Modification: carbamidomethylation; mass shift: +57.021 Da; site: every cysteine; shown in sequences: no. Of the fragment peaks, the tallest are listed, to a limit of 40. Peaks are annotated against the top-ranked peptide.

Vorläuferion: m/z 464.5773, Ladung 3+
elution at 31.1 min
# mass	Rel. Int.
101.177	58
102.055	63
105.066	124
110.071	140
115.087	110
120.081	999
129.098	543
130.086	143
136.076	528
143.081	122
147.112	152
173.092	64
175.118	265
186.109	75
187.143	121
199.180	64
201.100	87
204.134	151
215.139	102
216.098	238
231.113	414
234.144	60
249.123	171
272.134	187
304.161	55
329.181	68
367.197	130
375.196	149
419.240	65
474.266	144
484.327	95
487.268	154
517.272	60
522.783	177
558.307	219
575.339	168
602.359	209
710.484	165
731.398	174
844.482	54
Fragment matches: [(102.06, "a1"), (115.09, "internal AA-CO"), (120.08, "F immonium"), (143.08, "internal AA"), (175.12, "y1"), (249.12, "a2"), (304.16, "y2"), (375.20, "y3"), (474.27, "y4"), (487.27, "y8(2+)"), (522.78, "y9(2+)"), (558.31, "y10(2+)"), (602.36, "y5"), (731.40, "y6"), (844.48, "y7")]
Top hit: EFAAEIEKVAER - firm, 99%
Modifications: none
Formula: C61H98N16O21
Monoisotopic mass: 1390.7092 Da
Protein: aminocyclopropanecarboxylate oxidase (A0A1L2FNE0)
Residues: 115-126
Measured neutral mass: 1390.710 Da
Stretches of unproven order: E1-F2

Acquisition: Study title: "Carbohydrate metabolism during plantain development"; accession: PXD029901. The sample derives from Musa AAB Group. Sample conditions: material: fruit pulp; extract: phenol extraction, ammonium acetate precipitation, tryptic digest. Protein cleavage by trypsin. Measurements were performed with Q Exactive as the instrument.